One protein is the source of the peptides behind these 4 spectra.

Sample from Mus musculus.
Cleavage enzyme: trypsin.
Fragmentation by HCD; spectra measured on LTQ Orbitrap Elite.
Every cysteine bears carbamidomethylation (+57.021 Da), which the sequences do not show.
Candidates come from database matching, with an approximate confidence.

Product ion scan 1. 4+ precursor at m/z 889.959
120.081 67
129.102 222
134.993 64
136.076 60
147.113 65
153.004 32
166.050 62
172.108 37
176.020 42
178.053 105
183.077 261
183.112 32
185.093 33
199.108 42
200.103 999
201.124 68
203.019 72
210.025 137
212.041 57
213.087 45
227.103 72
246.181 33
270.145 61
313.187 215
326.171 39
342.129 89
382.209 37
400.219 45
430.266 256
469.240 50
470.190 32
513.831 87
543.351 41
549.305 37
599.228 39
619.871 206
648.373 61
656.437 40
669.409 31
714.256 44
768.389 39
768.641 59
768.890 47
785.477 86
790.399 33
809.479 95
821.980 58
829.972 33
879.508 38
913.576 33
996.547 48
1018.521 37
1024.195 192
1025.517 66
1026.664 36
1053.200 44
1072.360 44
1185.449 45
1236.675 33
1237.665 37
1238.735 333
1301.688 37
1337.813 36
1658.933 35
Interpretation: AQLSSPEDQEDQDDIKVSSFVPDLKELLPSVK (0.99)
Ions assigned:
147.11	y1
246.18	y2
430.27	y4
543.35	y5
656.44	y6
785.48	y7
913.58	y8
1026.66	y9
513.83	y9^2+
1238.74	y11
619.87	y11^2+
1337.81	y12
669.41	y12^2+
1658.93	y15
829.97	y15^2+
879.51	y16^2+
1236.68	y22^2+
1024.20	y27^3+
1053.20	y28^3+
200.10	b2
313.19	b3
400.22	b4
129.10	y1-18
183.08	b2-17
382.21	b4-18
469.24	b5-18
172.11	a2
183.11	int. LS-18
185.09	int. SP
199.11	int. PE-28
201.12	int. LS
213.09	int. PD
227.10	int. PE
326.17	int. PDL
342.13	int. PED
470.19	int. PEDQ
599.23	int. PEDQE
714.26	int. PEDQED
120.08	immonium F

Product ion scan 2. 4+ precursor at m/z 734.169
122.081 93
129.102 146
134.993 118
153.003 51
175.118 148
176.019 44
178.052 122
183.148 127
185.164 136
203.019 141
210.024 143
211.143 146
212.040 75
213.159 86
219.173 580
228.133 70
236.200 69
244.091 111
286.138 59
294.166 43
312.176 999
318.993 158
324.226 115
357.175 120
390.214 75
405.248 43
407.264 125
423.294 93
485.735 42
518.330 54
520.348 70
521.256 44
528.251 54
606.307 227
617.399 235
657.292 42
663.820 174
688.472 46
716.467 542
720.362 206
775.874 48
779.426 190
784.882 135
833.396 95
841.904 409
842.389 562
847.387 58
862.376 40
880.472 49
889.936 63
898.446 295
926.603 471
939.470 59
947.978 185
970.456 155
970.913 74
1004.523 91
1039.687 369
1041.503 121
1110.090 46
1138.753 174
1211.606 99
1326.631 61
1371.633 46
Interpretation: KYILVVPLIVINELDGLAKGQETDHR (0.99)
Ions assigned:
175.12	y1
312.18	y2
528.25	y4
657.29	y5
970.46	y8
485.74	y8^2+
1041.50	y9
521.26	y9^2+
1211.61	y11
606.31	y11^2+
1326.63	y12
663.82	y12^2+
720.36	y13^2+
784.88	y14^2+
841.90	y15^2+
898.45	y16^2+
947.98	y17^2+
1004.52	y18^2+
405.25	b3
518.33	b4
617.40	b5
716.47	b6
407.26	b7^2+
926.60	b8
1039.69	b9
520.35	b9^2+
1138.75	b10
294.17	y2-18
775.87	y14-18^2+
833.40	y15-17^2+
889.94	y16-17^2+
939.47	y17-17^2+
688.47	a6
183.15	int. PL-28
185.16	int. LV-28
211.14	int. PL
213.16	int. LV
228.13	int. IN
244.09	int. NE
286.14	int. LDG
324.23	int. PLI
357.18	int. INE
423.29	int. VPLI

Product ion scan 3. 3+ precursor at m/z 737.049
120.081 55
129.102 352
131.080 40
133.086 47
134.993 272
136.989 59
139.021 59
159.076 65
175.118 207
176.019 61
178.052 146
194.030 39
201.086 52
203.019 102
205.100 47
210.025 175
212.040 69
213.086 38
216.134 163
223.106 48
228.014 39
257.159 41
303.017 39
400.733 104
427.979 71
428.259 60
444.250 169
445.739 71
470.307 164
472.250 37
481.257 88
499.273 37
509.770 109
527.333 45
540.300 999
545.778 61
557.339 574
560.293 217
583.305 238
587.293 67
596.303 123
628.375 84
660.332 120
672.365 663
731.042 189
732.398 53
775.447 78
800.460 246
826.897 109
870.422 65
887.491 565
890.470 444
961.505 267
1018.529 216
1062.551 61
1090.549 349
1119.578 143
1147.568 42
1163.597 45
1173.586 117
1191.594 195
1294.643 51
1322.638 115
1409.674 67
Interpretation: SALRVTFDAETMSKDSPVVR (0.99)
Ions assigned:
175.12	y1
470.31	y4
557.34	y5
672.37	y6
800.46	y7
400.73	y7^2+
887.49	y8
444.25	y8^2+
1018.53	y9
509.77	y9^2+
1119.58	y10
560.29	y10^2+
660.33	y12^2+
159.08	b2
428.26	b4
527.33	b5
628.38	b6
775.45	b7
890.47	b8
445.74	b8^2+
961.51	b9
481.26	b9^2+
1090.55	b10
545.78	b10^2+
1191.59	b11
596.30	b11^2+
1322.64	b12
1409.67	b13
826.90	b15^2+
257.16	y2-17
472.25	b9-18^2+
1173.59	b11-18
587.29	b11-18^2+
131.08	a2
1062.55	a10
1163.60	a11
1294.64	a12
731.04	prec-18^3+
201.09	int. AE
216.13	int. SK
120.08	immonium F

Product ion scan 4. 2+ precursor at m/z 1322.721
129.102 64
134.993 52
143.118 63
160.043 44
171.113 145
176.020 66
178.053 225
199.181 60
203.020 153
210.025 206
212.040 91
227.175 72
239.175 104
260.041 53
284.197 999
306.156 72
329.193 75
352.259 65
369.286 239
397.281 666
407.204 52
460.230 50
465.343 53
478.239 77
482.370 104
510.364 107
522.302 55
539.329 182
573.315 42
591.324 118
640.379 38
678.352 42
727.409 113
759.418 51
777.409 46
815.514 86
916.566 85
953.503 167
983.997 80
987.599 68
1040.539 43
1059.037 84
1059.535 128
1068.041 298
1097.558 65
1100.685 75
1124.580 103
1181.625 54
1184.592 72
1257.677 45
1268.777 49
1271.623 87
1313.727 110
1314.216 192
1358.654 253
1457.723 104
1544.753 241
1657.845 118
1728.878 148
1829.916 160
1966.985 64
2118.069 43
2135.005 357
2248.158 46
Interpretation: GILILPAHTALSVSSSGSPESTPLGPR (0.99)
Ions assigned:
329.19	y3
539.33	y5
640.38	y6
727.41	y7
953.50	y9
1040.54	y10
1097.56	y11
1184.59	y12
1271.62	y13
1358.65	y14
1457.72	y15
1544.75	y16
1657.85	y17
1728.88	y18
1829.92	y19
1966.99	y20
984.00	y20^2+
1068.04	y22^2+
2248.16	y23
1124.58	y23^2+
171.11	b2
284.20	b3
397.28	b4
510.36	b5
815.51	b8
916.57	b9
987.60	b10
1100.69	b11
522.30	y5-17
1059.04	y22-18^2+
1059.54	y22-17^2+
1268.78	b13-18
143.12	a2
369.29	a4
482.37	a5
1314.22	prec-17^2+
199.18	int. IL-28
227.18	int. IL
306.16	int. PAH
407.20	int. PAHT
478.24	int. PAHTA
591.32	int. PAHTAL

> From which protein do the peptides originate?
Telomerase-binding protein EST1A (Smg6, P61406).

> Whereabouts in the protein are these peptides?
SALRVTFDAETMSKDSPVVR (347-366), GILILPAHTALSVSSSGSPESTPLGPR (406-432), AQLSSPEDQEDQDDIKVSSFVPDLKELLPSVK (995-1026), KYILVVPLIVINELDGLAKGQETDHR (1269-1294).

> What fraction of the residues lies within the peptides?
Of the 1418 residues in the protein, the peptides cover 105, or 7%.